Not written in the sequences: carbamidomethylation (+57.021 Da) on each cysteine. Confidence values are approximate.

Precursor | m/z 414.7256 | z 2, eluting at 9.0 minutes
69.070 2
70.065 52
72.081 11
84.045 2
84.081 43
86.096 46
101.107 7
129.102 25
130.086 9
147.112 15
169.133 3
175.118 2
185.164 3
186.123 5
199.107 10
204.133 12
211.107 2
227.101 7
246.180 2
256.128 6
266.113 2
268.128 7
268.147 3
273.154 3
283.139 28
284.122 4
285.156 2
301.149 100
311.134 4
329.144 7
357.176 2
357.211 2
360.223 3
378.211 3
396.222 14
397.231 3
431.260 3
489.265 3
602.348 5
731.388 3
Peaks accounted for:
147.11	y1 +K
246.18	y2 +V
360.22	y3 +N
489.27	y4 +E
602.35	y5 +I
731.39	y6 +E
227.10	b2 +(+26.02)-AE
129.10	y1-H2O
130.09	y1-NH3
70.07	a1
199.11	a2
357.18	int IEN
72.08	immonium V
84.05	immonium E-H2O
84.08	immonium K-NH3
86.10	immonium L/I
101.11	immonium K
Suggested sequence: (+26.02)-AEIENVK (75%)
Precursor neutral mass: 827.437 Da

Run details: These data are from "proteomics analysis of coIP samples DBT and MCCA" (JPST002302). Source species: Mus musculus. The sample: treatment: anti-DBT antibody pull-down. Enzyme: trypsin. How were the spectra acquired? On Q Exactive, using HCD.